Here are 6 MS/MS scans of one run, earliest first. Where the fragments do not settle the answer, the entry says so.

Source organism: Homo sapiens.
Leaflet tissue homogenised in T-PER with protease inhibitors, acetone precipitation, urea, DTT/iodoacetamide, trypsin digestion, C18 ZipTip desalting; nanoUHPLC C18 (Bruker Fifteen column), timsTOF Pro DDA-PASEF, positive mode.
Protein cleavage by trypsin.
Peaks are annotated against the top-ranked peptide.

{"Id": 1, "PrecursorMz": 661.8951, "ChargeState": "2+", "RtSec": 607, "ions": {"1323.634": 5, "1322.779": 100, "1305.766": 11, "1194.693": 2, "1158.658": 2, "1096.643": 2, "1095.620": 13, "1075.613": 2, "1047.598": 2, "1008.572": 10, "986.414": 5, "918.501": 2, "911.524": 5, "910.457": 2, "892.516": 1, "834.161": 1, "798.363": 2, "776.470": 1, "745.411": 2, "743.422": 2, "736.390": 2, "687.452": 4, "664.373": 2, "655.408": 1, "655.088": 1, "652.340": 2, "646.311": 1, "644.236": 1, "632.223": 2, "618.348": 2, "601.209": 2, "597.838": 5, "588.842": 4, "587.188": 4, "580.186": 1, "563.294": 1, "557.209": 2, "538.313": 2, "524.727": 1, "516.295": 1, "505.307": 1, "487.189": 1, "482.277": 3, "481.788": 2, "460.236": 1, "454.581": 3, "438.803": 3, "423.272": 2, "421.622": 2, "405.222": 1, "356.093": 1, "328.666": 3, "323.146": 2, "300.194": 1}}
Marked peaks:
prec: 1322.779
y(11): 1095.620
y(10): 1008.572
y(12)^2: 597.838
y(9): 911.524
b(12)^2: 588.842
y(7): 687.452
b(11): 1075.613
b(12)-18: 1158.658
y(12): 1194.693
b(11)^2: 538.313
b(6)-18: 618.348
Proposed peptides:
  KVSPHSGVVALTK (0.99)
Chemical formula: C59H103N17O17; Precursor mass error: +2.9 ppm; From protein: Isoform C of Fibulin-1 (FBLN1, P23142-4)

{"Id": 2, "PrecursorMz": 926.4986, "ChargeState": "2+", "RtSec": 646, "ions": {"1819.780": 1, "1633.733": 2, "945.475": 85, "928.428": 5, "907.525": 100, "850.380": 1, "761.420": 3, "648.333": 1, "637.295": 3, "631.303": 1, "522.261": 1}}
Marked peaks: -
Proposed peptides: unassigned

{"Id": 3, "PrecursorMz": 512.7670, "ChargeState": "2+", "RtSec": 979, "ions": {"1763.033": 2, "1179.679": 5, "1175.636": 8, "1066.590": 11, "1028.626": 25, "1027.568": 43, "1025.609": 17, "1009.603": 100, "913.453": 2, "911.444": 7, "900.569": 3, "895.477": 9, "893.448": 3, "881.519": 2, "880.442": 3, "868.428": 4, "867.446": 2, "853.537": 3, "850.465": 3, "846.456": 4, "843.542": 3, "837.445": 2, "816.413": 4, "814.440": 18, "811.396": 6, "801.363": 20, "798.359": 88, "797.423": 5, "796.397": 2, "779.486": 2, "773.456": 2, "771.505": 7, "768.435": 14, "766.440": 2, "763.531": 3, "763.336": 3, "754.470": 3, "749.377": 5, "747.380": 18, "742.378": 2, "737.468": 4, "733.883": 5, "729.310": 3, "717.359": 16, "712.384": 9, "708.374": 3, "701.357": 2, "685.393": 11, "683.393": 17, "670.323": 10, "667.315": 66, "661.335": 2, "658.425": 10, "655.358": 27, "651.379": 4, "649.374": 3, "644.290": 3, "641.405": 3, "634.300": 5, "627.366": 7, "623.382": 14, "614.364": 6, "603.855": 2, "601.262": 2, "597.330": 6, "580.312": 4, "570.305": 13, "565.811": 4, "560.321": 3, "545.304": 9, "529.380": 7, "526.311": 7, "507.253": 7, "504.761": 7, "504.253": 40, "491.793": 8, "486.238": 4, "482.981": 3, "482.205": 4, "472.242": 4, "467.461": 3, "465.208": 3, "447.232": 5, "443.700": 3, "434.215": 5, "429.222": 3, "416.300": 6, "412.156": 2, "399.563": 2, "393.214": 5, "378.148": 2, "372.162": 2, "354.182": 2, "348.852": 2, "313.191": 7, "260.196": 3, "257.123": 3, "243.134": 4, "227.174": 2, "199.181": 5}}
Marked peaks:
y(5): 667.315
prec-17^2: 504.253
y(4): 570.305
y(7): 911.444
b(6): 749.377
y(7)-18: 893.448
Proposed peptides:
  LFPD[Dehydrated]FFTR (0.35)
  none of these (0.65)

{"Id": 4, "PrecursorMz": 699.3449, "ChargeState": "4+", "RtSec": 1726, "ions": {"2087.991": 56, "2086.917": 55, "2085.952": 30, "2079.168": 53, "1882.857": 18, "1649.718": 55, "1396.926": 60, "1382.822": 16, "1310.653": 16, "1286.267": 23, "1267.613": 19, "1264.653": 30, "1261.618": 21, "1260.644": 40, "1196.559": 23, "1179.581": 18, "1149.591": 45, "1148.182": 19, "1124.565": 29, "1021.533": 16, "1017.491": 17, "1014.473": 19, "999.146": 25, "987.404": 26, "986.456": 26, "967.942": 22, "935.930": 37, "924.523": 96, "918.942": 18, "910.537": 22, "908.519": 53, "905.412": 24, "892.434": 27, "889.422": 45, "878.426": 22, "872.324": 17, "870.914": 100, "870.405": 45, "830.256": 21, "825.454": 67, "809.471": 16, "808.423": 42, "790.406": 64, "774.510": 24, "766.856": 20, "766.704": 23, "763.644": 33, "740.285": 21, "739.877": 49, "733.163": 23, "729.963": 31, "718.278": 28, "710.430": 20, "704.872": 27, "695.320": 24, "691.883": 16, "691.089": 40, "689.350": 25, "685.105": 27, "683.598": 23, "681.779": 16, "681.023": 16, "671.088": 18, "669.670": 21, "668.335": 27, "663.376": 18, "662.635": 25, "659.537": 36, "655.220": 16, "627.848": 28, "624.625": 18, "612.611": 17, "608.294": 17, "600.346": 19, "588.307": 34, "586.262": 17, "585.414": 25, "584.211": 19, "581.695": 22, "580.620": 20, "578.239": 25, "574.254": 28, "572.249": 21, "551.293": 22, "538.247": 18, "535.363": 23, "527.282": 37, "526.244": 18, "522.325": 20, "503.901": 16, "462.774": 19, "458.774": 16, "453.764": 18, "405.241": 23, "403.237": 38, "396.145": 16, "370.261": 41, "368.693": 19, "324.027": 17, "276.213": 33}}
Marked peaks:
b(8): 924.523
b(7): 825.454
y(13)^2: 790.406
y(12)^2: 739.877
y(14)^2: 870.405
b(7)-17: 808.423
y(10): 1260.644
y(15)^2: 935.930
y(4): 535.363
y(14)^3: 580.620
b(6): 710.430
b(8)^2: 462.774
b(16)-18: 1882.857
b(8)-18^2: 453.764
b(10)^2: 608.294
Proposed peptides:
  LVRP[Oxidation]EVDVMC[Carbamidomethyl]TAFHDNEETFLKK (0.35)
  none of these (0.65)

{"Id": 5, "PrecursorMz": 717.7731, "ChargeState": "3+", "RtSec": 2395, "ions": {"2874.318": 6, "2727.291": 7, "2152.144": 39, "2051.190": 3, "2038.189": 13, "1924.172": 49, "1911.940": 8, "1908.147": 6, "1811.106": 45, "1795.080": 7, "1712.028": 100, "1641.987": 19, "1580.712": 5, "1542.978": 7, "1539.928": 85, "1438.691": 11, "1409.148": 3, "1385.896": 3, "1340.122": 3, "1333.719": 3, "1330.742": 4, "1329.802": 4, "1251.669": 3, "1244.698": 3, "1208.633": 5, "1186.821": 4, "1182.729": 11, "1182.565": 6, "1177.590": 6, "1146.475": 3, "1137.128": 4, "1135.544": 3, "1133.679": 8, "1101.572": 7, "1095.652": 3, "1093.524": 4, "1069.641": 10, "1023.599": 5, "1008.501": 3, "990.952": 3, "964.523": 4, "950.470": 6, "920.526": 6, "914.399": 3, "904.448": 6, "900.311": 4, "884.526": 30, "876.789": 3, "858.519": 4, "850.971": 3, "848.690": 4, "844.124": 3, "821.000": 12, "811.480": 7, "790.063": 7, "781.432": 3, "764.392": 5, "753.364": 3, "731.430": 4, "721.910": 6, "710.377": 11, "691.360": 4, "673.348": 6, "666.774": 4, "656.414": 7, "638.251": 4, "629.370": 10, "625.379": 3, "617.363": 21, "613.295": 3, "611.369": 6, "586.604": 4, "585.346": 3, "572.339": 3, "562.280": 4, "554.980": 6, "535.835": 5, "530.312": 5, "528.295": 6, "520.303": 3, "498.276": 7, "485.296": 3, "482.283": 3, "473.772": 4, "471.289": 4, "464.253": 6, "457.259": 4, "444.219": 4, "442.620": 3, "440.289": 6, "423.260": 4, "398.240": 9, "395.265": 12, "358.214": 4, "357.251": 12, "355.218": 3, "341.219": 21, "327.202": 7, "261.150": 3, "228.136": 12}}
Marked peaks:
y(15): 1712.028
y(13): 1539.928
y(17): 1924.172
y(16): 1811.106
y(8): 884.526
b(3): 341.219
y(5): 617.363
y(18): 2038.189
y(14)^2: 821.000
y(3): 357.251
b(2): 228.136
y(10): 1182.729
y(9): 1069.641
internal NLVA: 398.240
internal PLFLK[Carbamidomethyl]: 656.414
b(16): 1795.080
internal NLV: 327.202
b(4): 440.289
internal PLF: 358.214
b(4)-17: 423.260
y(11): 1329.802
b(11)-18^2: 625.379
y(4): 520.303
Proposed peptides:
  LNLVATPLFLK[Carbamidomethyl]PGIPYPIK (0.90)
Chemical formula: C106H171N23O24; Precursor mass error: +5.0 ppm; From protein: Complement C5 (C5, P01031)

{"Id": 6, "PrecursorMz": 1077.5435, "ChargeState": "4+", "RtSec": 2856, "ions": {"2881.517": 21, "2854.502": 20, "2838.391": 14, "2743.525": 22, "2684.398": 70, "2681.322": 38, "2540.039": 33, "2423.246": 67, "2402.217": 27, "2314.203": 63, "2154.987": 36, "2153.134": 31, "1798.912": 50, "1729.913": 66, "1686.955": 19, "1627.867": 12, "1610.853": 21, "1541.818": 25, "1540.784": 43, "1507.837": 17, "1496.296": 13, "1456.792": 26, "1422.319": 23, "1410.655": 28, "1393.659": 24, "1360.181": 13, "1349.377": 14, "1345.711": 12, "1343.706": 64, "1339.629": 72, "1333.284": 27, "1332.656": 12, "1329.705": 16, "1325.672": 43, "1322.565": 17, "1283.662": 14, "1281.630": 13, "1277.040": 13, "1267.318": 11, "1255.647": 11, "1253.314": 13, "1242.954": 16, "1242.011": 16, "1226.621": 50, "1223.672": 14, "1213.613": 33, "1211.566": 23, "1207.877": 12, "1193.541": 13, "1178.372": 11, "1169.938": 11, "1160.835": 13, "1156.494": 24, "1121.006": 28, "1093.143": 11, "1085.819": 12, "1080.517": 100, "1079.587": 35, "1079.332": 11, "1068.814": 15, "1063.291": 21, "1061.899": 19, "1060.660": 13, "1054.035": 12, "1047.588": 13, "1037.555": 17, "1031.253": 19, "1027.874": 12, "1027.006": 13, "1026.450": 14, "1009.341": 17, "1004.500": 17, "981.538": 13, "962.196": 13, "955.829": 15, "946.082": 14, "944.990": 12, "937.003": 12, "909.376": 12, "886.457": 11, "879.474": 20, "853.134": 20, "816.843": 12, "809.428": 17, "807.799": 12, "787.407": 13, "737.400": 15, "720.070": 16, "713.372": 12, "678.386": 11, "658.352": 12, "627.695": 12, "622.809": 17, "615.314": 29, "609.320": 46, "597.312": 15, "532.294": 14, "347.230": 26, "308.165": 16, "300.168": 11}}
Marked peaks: -
Proposed peptides: unassigned